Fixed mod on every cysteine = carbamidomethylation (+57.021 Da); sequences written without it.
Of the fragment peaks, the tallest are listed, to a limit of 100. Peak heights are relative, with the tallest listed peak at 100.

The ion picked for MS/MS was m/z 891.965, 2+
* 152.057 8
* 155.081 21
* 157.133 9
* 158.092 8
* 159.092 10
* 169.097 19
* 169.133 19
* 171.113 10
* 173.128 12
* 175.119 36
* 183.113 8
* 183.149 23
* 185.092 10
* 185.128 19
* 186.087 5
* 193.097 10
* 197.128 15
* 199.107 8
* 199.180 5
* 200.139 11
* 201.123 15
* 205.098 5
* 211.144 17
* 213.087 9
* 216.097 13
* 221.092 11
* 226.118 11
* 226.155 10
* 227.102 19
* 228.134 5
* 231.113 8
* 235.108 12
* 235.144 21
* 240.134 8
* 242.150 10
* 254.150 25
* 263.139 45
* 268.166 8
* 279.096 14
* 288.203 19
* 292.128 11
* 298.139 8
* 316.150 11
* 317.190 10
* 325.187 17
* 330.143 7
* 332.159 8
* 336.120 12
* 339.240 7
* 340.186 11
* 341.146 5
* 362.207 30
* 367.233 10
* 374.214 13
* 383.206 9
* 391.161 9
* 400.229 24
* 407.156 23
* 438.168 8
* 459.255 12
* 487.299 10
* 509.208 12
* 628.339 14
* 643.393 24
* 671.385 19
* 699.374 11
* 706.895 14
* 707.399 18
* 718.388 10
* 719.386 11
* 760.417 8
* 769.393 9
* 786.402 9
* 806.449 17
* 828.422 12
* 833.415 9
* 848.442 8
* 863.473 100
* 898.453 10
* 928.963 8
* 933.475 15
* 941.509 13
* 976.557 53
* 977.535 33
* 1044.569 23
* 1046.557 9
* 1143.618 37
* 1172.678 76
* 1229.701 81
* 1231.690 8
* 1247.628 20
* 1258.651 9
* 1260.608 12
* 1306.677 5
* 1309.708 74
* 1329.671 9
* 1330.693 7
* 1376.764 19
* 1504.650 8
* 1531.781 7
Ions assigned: y1 = 175.119 | y3 = 317.190 | y4 = 374.214 | y5 = 487.299 | y7 = 643.393 | y8 = 806.449 | y9 = 863.473 | y10 = 976.557 | y12 = 1172.678 | y13 = 1229.701 | y14 = 1376.764 | b3 = 292.128 | b4 = 407.156 | y1-NH3 = 158.092 | internal LGA = 242.150 | internal GPV = 254.150 | internal GYD = 336.120 | internal GPVL = 367.233
Leading candidate: AGYDFGPVLGYGVLGAAR (99%)
Molecular formula: C83H123N21O23 | Monoisotopic mass: 1781.9101 Da | Share of listed intensity explained: 33% | Bonds covered: 12 of 17 | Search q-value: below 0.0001 | Protein: Outer membrane protein, putative (SPO2133, Q5LRJ4) | Position in protein: 102-119 | Protein's organism: Ruegeria pomeroyi

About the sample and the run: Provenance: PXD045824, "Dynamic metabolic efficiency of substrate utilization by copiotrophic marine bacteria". The study's record names Alteromonas macleodii and Ruegeria pomeroyi DSS-3. Recorded for this sample: strain: DSS-3; material: cells; medium: glucose + acetate. Proteins were digested with trypsin. MS used: Orbitrap Fusion.